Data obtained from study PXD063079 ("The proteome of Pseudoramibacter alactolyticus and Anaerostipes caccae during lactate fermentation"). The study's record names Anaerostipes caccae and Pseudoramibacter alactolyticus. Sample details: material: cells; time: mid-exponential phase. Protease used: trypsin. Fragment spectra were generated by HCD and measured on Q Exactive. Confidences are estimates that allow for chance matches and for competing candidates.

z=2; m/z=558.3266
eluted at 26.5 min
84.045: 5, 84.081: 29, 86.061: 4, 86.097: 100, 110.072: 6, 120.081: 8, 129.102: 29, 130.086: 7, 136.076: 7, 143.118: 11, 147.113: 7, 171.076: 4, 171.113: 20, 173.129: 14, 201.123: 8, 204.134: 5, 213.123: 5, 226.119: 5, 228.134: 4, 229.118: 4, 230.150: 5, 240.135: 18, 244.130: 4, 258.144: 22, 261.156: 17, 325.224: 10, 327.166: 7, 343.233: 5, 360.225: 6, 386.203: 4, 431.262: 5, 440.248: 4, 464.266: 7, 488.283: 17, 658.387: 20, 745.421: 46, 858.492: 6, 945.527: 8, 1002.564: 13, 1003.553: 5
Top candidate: LGSLSGIGAVNK [0.99]
Formula: C48H86N14O16; Taxon: Anaerostipes caccae; Precursor neutral mass: 1114.639 Da; Order taken from the database: G6-I7
Peak identities: {"86.10": "imm(L/I)", "745.42": "y8", "84.08": "imm(K-17)", "129.10": "y1-18", "258.14": "b3", "171.11": "b2", "658.39": "y7", "240.14": "b3-18", "488.28": "y5", "261.16": "y2", "173.13": "int(SL-28)", "1002.56": "y11", "143.12": "a2", "945.53": "y10", "201.12": "int(SL)", "147.11": "y1", "464.27": "y10-18^2", "130.09": "y1-17", "360.23": "y3", "431.26": "y4", "230.15": "a3", "440.25": "b5-18", "228.13": "int(GIG)", "244.13": "y2-17"}